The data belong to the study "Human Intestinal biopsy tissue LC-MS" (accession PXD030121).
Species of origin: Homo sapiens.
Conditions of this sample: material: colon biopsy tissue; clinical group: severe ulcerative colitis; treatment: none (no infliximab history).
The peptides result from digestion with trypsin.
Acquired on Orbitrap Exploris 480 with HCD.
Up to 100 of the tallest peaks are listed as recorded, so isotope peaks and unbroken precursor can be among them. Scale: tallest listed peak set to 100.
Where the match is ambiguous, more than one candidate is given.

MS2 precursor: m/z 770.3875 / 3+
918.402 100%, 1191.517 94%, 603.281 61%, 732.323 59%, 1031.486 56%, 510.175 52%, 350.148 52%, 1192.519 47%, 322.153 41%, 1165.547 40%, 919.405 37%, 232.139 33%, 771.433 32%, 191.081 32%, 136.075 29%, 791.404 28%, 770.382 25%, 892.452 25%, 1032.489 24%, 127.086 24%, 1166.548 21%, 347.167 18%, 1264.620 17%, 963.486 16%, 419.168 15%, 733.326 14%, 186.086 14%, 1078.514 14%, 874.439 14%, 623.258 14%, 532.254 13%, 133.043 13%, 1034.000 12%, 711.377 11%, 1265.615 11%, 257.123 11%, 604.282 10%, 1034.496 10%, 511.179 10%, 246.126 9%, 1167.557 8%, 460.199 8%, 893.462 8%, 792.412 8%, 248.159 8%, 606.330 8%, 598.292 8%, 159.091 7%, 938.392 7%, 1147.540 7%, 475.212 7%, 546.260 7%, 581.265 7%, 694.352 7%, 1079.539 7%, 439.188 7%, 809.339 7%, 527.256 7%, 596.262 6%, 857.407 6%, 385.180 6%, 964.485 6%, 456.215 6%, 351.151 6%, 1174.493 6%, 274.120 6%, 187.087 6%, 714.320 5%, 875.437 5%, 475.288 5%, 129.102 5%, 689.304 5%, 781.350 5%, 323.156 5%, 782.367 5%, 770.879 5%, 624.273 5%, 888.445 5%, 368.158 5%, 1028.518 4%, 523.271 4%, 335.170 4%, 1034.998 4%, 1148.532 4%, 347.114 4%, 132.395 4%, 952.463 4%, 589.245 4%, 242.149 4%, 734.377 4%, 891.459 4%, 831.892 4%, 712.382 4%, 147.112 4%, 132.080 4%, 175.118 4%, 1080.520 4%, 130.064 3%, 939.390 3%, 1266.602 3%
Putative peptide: ANAQAAALYK(carb)VSDATGQMNLTK
Match probability: 90%
Runners-up: none found
Precursor mass error: -3.2 ppm
Bonds covered: 19 of 21
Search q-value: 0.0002
Species: Homo sapiens
Neutral mass: 2308.141 Da
Fragment assignments: 129.102 y1-18 | 136.075 imm(Y) | 147.112 y1 | 186.086 b2 | 248.159 y2 | 257.123 b3 | 368.158 b4-17 | 385.180 b4 | 439.188 b5-17 | 456.215 b5 | 475.288 y4 | 523.271 b10^2+ | 527.256 b6 | 581.265 b7-17 | 598.292 b7 | 606.330 y5 | 694.352 b8-17 | 711.377 b8 | 712.382 b8 M+1 | 734.377 y6 | 770.382 precursor^3+ | 791.404 y7 | 792.412 y7 M+1 | 857.407 b9-17 | 874.439 b9 | 875.437 b9 M+1 | 892.452 y8 | 893.462 y8 M+1 | 963.486 y9 | 964.485 y9 M+1 | 1028.518 b10-17 | 1031.486 b20^2+ | 1078.514 y10 | 1147.540 y11-18 | 1165.547 y11 | 1166.548 y11 M+1 | 1167.557 y11 M+2 | 1264.620 y12 | 1265.615 y12 M+1